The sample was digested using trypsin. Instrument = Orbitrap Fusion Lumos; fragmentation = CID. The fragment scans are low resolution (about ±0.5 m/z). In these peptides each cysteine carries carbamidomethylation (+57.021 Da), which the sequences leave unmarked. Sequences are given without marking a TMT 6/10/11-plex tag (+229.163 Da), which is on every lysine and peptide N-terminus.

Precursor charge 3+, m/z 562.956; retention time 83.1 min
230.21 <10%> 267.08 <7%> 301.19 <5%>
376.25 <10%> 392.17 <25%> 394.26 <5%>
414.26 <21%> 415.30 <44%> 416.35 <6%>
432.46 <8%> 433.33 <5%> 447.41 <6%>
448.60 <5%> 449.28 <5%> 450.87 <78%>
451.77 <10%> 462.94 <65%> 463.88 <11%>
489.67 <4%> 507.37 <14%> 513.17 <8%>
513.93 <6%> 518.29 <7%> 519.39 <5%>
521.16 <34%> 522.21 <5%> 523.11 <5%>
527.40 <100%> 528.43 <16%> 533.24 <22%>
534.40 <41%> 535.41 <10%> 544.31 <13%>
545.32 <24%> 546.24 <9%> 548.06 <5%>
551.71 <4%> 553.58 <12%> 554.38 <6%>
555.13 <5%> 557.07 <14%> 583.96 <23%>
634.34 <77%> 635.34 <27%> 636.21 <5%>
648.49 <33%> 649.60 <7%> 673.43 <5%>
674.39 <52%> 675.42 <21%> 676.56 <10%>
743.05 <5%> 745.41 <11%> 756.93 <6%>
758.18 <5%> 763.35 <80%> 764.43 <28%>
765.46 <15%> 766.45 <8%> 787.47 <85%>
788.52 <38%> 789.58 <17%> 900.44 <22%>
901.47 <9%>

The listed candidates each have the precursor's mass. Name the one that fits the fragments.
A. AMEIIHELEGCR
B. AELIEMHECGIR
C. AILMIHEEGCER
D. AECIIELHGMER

Best fit: A
Tally of matched b and y ions: 17 for A, 5 for B, 8 for C and 2 for D.

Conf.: confident
Identified fragments:
- b7^2, 527.40
- b5, 787.47
- y6, 763.35
- y7^2, 450.87
- y5, 634.34
- b6^2, 462.94
- b4, 674.39
- b5+i, 788.52
- y4, 521.16
- b9^2, 648.49
- y6+i, 764.43
- y5+i, 635.34
- y3, 392.17
- b8^2, 583.96
- a3, 533.24
- y7, 900.44
- b4+i, 675.42
- b2-H2O, 414.26
- y8^2, 507.37
- precursor-H2O^3, 557.07
- y9^3, 376.25
- y7+i, 901.47
- b7-H2O^2, 518.29
- b11^2, 756.93
- y4+i, 522.21
- b1, 301.19